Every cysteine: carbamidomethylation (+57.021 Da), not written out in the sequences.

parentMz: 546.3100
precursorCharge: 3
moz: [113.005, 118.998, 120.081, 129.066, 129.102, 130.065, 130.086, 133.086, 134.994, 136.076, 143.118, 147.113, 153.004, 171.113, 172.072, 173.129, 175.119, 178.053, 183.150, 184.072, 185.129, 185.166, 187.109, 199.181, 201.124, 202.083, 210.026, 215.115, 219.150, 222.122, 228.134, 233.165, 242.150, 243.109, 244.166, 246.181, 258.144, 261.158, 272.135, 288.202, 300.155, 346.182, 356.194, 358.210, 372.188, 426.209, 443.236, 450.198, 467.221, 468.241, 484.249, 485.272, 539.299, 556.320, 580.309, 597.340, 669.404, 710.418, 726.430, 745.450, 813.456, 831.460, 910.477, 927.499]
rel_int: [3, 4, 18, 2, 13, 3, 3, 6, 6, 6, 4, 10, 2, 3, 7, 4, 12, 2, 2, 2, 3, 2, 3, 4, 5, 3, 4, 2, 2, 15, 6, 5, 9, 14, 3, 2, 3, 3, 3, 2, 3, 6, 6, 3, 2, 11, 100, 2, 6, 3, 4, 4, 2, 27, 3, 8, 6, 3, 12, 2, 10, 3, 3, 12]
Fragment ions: 175.119 = y(1), 346.182 = y(3), 443.236 = y(4), 222.122 = y(4)^2, 556.320 = y(5), 669.404 = y(6), 726.430 = y(7), 813.456 = y(8), 927.499 = y(9), 172.072 = b(2), 243.109 = b(3), 356.194 = b(4), 484.249 = b(5), 597.340 = b(6), 710.418 = b(7), 272.135 = y(2)-NH3, 426.209 = y(4)-NH3, 539.299 = y(5)-NH3, 910.477 = y(9)-NH3, 467.221 = b(5)-NH3, 580.309 = b(6)-NH3, 215.115 = a(3), 129.066 = internal GA, 143.118 = internal GI-CO, 171.113 = internal GI, 184.072 = internal NS-H2O, 185.129 = internal AL, 202.083 = internal NS, 228.134 = internal LN, 242.150 = internal LQ, 258.144 = internal SGI, 372.188 = internal LNSG
Best match: NGALQILNSGIIPGNR (99%)
Elemental formula: C70H121N23O22
Monoisotopic mass: 1635.9057 Da
Cleavages seen: 13 of 15
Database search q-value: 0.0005
Species: Saccharomyces cerevisiae
Observed mass: 1635.908 Da
Specificity: one end was not made by the enzyme

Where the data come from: Species listed for the study: Chlamydomonas reinhardtii and Saccharomyces cerevisiae. Sample details: material: cell lysate; medium: full medium with 2% glucose; extract: GFP-Trap co-immunoprecipitation, on-bead tryptic digest. Enzyme: trypsin. Acquisition was done on Q Exactive HF. These are deconvoluted peaks, so an ion of higher charge, the precursor included, can appear at its 1+ m/z.